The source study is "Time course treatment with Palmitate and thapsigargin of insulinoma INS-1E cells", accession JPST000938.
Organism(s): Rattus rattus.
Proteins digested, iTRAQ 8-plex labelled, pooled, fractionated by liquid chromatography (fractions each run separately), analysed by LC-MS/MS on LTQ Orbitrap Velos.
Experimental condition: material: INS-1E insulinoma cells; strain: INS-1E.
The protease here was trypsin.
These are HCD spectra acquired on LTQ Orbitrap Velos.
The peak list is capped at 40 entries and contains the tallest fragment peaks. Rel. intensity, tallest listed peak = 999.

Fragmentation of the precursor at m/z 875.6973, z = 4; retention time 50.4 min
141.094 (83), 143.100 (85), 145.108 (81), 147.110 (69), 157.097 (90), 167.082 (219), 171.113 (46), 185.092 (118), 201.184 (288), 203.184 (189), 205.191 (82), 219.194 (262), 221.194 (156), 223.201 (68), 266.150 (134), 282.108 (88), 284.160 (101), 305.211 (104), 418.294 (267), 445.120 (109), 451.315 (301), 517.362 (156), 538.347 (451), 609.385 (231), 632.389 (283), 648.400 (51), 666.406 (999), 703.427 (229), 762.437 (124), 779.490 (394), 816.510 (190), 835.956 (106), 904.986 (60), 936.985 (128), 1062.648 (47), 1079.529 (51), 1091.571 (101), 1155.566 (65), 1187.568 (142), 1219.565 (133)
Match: [+304.2054]-LVDAIC[+57.0215]DK[+304.2054]M[+15.9949]SDSM[+15.9949]DTDPSVLGASK[+304.2054]
Confidence: very high
Elemental formula: C125[13C]21H247N36[15N]3O52S3
Calculated mass: 3498.7660 Da
Cleavages seen: 15 of 23
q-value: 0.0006
Protein: Ras-related protein Rab-3B (Rab3b, Q63941)
Position in protein: 179-202
Measured neutral mass: 3498.760 Da
Peak identities:
141.094 83 unassigned
143.100 85 unassigned
145.108 81 unassigned
147.110 69 unassigned
157.097 90 internal PS-CO
167.082 219 internal PS-H2O
171.113 46 internal LG
185.092 118 internal PS
201.184 288 unassigned
203.184 189 unassigned
205.191 82 unassigned
219.194 262 unassigned
221.194 156 unassigned
223.201 68 unassigned
266.150 134 internal PSV-H2O
282.108 88 unassigned
284.160 101 internal PSV
305.211 104 intact tag
418.294 267 b1+
445.120 109 unassigned
451.315 301 y1+
517.362 156 b2+
538.347 451 y2+
609.385 231 y3+
632.389 283 b3+
648.400 51 y4-H2O+
666.406 999 y4+
703.427 229 b4+
762.437 124 b8++
779.490 394 y5+
816.510 190 b5+
835.956 106 b9++
904.986 60 unassigned
936.985 128 b11++
1062.648 47 y8+
1079.529 51 unassigned
1091.571 101 b7+
1155.566 65 unassigned
1187.568 142 unassigned
1219.565 133 b16++